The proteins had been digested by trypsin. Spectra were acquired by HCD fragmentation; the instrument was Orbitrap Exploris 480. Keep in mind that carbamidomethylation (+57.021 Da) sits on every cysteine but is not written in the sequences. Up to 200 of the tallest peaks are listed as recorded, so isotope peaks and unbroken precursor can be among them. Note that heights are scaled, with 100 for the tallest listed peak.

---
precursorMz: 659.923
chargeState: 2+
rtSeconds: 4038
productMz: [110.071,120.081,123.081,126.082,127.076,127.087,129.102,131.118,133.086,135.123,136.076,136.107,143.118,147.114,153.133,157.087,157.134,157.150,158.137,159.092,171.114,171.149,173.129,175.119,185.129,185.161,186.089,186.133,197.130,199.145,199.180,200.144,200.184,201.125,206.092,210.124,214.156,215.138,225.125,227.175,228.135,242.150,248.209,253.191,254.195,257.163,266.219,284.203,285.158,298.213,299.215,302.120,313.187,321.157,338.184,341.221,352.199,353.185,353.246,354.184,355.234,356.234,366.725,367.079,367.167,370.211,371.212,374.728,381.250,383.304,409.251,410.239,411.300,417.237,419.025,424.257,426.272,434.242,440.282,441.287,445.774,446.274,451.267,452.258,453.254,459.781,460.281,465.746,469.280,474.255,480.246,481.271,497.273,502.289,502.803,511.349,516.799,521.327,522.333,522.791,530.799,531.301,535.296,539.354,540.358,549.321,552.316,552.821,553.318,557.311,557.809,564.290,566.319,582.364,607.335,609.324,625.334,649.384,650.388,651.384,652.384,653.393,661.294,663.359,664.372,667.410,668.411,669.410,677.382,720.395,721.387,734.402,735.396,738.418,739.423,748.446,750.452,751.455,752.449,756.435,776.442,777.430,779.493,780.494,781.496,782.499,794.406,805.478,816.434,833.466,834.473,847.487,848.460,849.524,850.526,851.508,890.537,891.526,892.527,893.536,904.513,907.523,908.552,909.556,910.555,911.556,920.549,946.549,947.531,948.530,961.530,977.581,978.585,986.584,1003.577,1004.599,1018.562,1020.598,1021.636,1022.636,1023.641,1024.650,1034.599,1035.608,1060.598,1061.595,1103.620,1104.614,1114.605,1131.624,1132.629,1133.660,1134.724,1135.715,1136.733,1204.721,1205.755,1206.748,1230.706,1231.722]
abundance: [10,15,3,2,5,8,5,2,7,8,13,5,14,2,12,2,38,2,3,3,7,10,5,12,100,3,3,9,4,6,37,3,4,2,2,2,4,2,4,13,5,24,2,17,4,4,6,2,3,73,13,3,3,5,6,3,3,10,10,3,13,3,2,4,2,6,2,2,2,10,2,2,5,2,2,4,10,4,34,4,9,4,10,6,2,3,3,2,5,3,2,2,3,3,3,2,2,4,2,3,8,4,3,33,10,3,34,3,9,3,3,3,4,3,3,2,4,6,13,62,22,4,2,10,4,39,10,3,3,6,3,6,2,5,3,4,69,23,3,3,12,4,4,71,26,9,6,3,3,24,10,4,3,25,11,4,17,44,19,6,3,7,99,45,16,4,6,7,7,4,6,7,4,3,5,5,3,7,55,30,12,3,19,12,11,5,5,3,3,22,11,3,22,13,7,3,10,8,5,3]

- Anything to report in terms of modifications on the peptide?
  Modified: yes (a heavy SILAC label on K12).

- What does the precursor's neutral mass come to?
  The value is 1317.831 Da, the product of (m/z − 1.00728) and 2.

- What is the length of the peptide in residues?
  Peptide length = 12 residues.

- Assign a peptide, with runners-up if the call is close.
  LALIQLQVSSIK[Label:13C(6)] (very strong, 99%)

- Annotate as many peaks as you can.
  [(135.123, "y1-H2O"), (136.107, "y1-NH3"), (153.133, "y1"), (157.134, "a2"), (158.137, "a2 13C"), (173.129, "int SI-CO"), (185.129, "b2"), (186.133, "b2 13C"), (199.180, "int LI-CO"), (200.184, "int LI-CO 13C"), (201.125, "int SI"), (214.156, "int IQ-CO"), (227.175, "int LI"), (228.135, "int QV"), (242.150, "int IQ"), (248.209, "y2-H2O"), (266.219, "y2"), (298.213, "b3"), (299.215, "b3 13C"), (341.221, "int LQV"), (353.246, "y3"), (355.234, "int LIQ"), (356.234, "int LIQ 13C"), (370.211, "int QLQ"), (371.212, "int QLQ 13C"), (383.304, "a4"), (411.300, "b4"), (426.272, "int ALIQ"), (440.282, "y4"), (441.287, "y4 13C"), (445.774, "y8-H2O++"), (446.274, "y8-H2O++ 13C"), (469.280, "int QLQV"), (502.803, "y9-NH3++"), (539.354, "b5"), (540.358, "b5 13C"), (650.388, "y6-NH3"), (667.410, "y6"), (668.411, "y6 13C"), (669.410, "y6 13C2"), (780.494, "b7"), (781.496, "b7 13C"), (782.499, "b7 13C2"), (890.537, "y8-H2O"), (891.526, "y8-NH3"), (892.527, "y8-NH3 13C"), (893.536, "y8-NH3 13C2"), (908.552, "y8"), (909.556, "y8 13C"), (910.555, "y8 13C2"), (911.556, "y8 13C3"), (1004.599, "y9-NH3"), (1021.636, "y9"), (1022.636, "y9 13C"), (1023.641, "y9 13C2"), (1024.650, "y9 13C3"), (1134.724, "y10"), (1205.755, "y11"), (1206.748, "y11 13C")]

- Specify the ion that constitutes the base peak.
  At m/z 185.129: b2, corresponding to the first 2 residues (LA), charge 1+.

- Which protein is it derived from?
  Omega-amidase NIT2 (Nit2, Q9JHW2), residues 6 to 17.

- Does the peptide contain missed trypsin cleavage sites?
  It has none.